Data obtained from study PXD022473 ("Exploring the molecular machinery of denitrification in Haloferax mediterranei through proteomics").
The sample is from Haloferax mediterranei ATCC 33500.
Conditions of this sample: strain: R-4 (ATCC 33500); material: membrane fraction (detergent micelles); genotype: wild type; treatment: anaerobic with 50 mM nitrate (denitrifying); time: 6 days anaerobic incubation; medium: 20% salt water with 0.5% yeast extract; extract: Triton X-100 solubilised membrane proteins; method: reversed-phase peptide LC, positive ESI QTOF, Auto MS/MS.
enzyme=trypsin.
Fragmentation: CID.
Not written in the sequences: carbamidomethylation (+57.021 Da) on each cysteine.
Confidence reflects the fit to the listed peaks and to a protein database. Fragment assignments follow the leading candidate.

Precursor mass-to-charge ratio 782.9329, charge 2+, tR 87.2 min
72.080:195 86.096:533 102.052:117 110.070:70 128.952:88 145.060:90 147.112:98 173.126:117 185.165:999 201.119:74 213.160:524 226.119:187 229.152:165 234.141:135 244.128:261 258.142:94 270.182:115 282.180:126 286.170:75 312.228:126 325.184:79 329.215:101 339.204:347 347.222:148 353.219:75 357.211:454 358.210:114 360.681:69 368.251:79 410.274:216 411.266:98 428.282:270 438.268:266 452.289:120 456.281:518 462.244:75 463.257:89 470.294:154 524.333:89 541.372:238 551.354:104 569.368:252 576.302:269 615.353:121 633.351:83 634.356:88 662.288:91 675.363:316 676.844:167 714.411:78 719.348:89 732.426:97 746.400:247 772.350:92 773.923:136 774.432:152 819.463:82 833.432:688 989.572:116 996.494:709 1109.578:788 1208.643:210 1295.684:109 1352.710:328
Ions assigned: 185.165 (a2) | 1109.578 (y10) | 996.494 (y9) | 833.432 (y8) | 86.096 (immonium L/I) | 213.160 (b2) | 456.281 (b5) | 357.211 (b4) | 339.204 (b4-H2O) | 1352.710 (y13) | 675.363 (y6) | 428.282 (a5) | 576.302 (y5) | 438.268 (b5-H2O) | 244.128 (int. VGS) | 569.368 (b6) | 746.400 (y7) | 541.372 (a6) | 1208.643 (y11) | 72.080 (immonium V) | 226.119 (int. VGS-H2O) | 676.844 (y13++) | 774.432 (prec-NH3++) | 347.222 (y3) | 773.923 (prec-H2O++) | 234.141 (y2) | 989.572 (b10) | 270.182 (b3) | 1295.684 (y12) | 551.354 (b6-H2O) | 329.215 (y3-H2O) | 147.112 (y1) | 732.426 (b7) | 258.142 (int. SAV) | 145.060 (int. GS) | 463.257 (int. SVLY) | 819.463 (b8) | 714.411 (b7-H2O)
Assignment: LVGSVLYSAVNDLSK
P(correct): 99%
Not ruled out: nothing close
Molecular formula: C70H117N17O23
Calculated mass: 1563.8508 Da
Mass error: +0.3 ppm
Cleavages seen: 12 of 14
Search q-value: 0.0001
From protein: ABC transporter substrate-binding protein (livK, I3R5L9)
Species: Haloferax mediterranei
Stretches of unproven order: L1-V2, N11-D12